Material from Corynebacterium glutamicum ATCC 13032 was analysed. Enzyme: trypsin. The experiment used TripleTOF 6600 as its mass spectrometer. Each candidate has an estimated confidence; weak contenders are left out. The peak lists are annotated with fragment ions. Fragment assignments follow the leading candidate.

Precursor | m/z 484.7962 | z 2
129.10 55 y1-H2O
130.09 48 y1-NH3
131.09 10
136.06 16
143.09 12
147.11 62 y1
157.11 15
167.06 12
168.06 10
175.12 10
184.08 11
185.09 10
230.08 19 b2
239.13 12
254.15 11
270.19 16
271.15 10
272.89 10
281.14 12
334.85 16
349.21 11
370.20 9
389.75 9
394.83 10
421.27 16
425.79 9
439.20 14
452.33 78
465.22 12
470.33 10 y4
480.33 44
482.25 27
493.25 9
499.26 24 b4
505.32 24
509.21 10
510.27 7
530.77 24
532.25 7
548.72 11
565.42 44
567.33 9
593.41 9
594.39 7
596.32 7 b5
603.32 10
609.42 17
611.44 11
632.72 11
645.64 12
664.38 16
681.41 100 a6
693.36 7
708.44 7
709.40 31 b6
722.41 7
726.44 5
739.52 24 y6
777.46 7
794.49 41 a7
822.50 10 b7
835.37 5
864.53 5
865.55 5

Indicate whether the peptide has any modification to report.
No, none to report.

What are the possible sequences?
NDIRPIIK
Est. probability: 0.95
Could also be: none in contention

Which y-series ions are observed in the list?
y1, y4 and y6.

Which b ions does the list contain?
b2, b4, b5, b6 and b7.

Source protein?
Large ribosomal subunit protein bL33 (rpmG, Q8NS16), residues 4 to 11.

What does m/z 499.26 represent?
m/z 499.26 is identified as b4, representing the first 4 residues (NDIR), charge 1+.